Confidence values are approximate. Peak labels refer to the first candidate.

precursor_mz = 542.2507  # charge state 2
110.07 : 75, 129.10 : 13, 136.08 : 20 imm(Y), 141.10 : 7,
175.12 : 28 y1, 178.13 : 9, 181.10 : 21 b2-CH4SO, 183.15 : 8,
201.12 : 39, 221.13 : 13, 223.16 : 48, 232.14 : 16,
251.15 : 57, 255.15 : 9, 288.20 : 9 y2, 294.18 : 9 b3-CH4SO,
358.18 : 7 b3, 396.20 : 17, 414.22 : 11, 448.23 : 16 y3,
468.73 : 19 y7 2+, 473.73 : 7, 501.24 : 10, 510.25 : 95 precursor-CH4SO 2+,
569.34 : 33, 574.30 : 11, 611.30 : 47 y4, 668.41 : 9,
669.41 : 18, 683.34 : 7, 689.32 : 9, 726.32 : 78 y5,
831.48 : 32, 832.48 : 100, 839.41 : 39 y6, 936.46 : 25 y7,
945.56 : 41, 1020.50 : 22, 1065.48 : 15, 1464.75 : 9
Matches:
#1 M(ox)PLDYC(cam)IR | very strong, 99%
Formula: C46H74N12O14S2 | Order not shown by the fragments: none
Further peaks fit a co-eluting peptide: HLYVPTVPR [z=2] - 251.15 = b2 | 414.22 = b3 | 569.34 = y5 | 668.41 = y6 | 831.48 = y7

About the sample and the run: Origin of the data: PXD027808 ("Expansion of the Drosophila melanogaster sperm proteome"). Sample organism: Drosophila melanogaster. The sample: strain: w1118; material: sperm from seminal vesicles; time: 7 days old; medium: cornmeal medium. The protease used was trypsin. What were the spectra measured on? Q Exactive.